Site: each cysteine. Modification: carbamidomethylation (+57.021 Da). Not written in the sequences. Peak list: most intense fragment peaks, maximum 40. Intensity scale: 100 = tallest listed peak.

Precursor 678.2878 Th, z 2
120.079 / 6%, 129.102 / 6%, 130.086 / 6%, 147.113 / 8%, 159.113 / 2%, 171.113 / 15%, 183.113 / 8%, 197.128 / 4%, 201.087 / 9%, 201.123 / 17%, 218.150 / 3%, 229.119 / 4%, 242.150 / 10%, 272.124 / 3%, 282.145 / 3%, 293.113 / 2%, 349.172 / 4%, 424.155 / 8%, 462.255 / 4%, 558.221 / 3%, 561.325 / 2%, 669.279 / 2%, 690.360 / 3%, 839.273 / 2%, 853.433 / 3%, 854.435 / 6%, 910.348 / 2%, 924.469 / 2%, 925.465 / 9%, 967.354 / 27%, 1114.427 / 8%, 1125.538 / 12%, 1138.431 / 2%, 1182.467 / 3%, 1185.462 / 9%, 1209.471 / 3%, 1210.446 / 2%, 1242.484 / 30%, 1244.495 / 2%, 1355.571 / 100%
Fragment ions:
- precursor, 1355.57
- y11, 1242.48
- y8, 967.35
- y2-NH3, 201.12
- b2, 171.11
- b3, 242.15
- y10, 1185.46
- y1, 147.11
- y9, 1114.43
- y1-NH3, 130.09
- y1-H2O, 129.10
- imm. F, 120.08
- b11, 1209.47
- y2, 218.15
- b10, 1138.43
- y7, 910.35
- precursor-H2O^2, 669.28
Leading candidate: IGAFGYMECSAK with a sodium ion in place of a proton (+21.982 Da); the site is not settled
Confidence: very likely, 90%

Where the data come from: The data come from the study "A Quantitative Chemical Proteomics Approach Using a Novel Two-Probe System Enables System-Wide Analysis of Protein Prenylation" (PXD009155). Species listed for the study: Homo sapiens and Mus musculus. Enzymatic digestion was performed using trypsin. Run on Q Exactive.